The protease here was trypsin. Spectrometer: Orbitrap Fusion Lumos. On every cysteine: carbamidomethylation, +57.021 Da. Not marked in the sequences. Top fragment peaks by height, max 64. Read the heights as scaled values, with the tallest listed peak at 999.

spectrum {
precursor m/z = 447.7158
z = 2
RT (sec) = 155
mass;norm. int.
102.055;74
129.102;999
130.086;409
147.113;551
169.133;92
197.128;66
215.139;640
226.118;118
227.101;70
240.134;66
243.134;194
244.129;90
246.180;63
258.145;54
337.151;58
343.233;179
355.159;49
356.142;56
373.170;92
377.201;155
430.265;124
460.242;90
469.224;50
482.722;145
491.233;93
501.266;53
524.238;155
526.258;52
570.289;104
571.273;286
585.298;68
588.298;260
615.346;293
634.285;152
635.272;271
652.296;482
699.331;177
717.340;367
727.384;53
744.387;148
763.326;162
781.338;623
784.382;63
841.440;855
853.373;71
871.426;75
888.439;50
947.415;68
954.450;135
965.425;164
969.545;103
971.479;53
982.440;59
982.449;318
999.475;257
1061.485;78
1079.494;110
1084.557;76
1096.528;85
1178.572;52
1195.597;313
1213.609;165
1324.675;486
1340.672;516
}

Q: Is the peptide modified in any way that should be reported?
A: Yep: oxidation on M4.

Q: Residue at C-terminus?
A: That is lysine (K).

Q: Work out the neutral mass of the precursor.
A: From (m/z − 1.00728) × 2 we get 893.417 Da.

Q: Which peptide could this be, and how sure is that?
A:
#1 LEQM[+15.9949]TEK [0.99]

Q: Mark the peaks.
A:
102.055,imm E
129.102,y(1)-H2O
130.086,y(1)-NH3
147.113,y(1)
215.139,a(2)
243.134,b(2)
258.145,y(2)-H2O
377.201,y(3)
460.242,y(4)-CH4SO
524.238,y(4)
588.298,y(5)-CH4SO
634.285,y(5)-H2O
635.272,y(5)-NH3
652.296,y(5)
717.340,y(6)-CH4SO
763.326,y(6)-H2O
781.338,y(6)

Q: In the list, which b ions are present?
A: b2.

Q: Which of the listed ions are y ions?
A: y1, y3, y4, y5 and y6.

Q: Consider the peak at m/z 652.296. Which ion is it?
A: That peak, m/z 652.296, is y(5): the last 5 residues (QMTEK), charge 1+.

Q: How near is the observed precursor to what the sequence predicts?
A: The theoretical value, m/z 447.7155, yields a relative error of +0.7 ppm.